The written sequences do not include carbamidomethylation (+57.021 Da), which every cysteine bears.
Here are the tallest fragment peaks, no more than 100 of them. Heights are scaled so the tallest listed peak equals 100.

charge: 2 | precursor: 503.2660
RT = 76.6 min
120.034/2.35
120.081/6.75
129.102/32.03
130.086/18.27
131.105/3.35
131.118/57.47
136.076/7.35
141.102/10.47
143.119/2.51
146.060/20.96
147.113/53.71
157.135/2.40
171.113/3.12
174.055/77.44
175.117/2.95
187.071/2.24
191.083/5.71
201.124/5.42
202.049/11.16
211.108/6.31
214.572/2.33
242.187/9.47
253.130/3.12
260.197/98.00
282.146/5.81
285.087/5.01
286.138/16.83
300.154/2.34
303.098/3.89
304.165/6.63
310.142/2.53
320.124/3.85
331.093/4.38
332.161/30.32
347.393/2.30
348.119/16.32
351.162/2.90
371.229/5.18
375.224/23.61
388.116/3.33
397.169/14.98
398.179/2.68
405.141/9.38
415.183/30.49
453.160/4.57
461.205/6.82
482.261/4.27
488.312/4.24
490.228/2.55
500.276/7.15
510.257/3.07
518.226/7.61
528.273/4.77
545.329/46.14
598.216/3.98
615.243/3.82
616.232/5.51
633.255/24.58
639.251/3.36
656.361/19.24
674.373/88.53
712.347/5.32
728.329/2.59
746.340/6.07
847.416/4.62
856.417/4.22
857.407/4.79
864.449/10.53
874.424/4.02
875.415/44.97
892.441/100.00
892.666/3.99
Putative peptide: IW[Dioxidation]EGLDIK
Confidence: 0.90
Molecular formula: C46H72N10O15; Calculated mass: 1004.5179 Da; Precursor mass error: -0.4 ppm; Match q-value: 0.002; Protein: Lipoprotein (RvY_12766-1, A0A1D1VUA9); Protein positions: 86-93; Taxon: Ramazzottius varieornatus; Order not fixed by the main ion series: none
Fragment annotation:
- y1-H2O+, 129.102
- y1-NH3+, 130.086
- internal GL-CO, 143.119
- y1+, 147.113
- internal GL, 171.113
- internal EG, 187.071
- y2-H2O+, 242.187
- y2+, 260.197
- internal EGL-H2O, 282.146
- internal GLD, 286.138
- internal EGL, 300.154
- a2+, 304.165
- internal W[Dioxidation]E-CO, 320.124
- b2+, 332.161
- internal W[Dioxidation]E, 348.119
- y3+, 375.224
- internal W[Dioxidation]EG, 405.141
- internal EGLD, 415.183
- b3+, 461.205
- y4+, 488.312
- a4+, 490.228
- b4+, 518.226
- y5+, 545.329
- y6-H2O+, 656.361
- y6+, 674.373
- b6-H2O+, 728.329
- b6+, 746.340
- y7-H2O+, 874.424
- y7-NH3+, 875.415
- y7+, 892.441

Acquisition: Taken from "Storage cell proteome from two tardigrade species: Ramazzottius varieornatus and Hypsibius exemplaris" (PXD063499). The study covers Ramazzottius varieornatus and Hypsibius exemplaris. Storage cells from 100 starved adults per replicate isolated in HBSS, filtered (35 µm), processed with iST kit (lysis, trypsin digestion); nanoLC C18 120 min gradient, Orbitrap Exploris 480 with FAIMS (CV -45/-60), DDA HCD. The sample: material: storage cells; treatment: starved 48 h. The sample was digested using trypsin. The peptide ions were fragmented by HCD; the mass spectrometer was Orbitrap Exploris 480.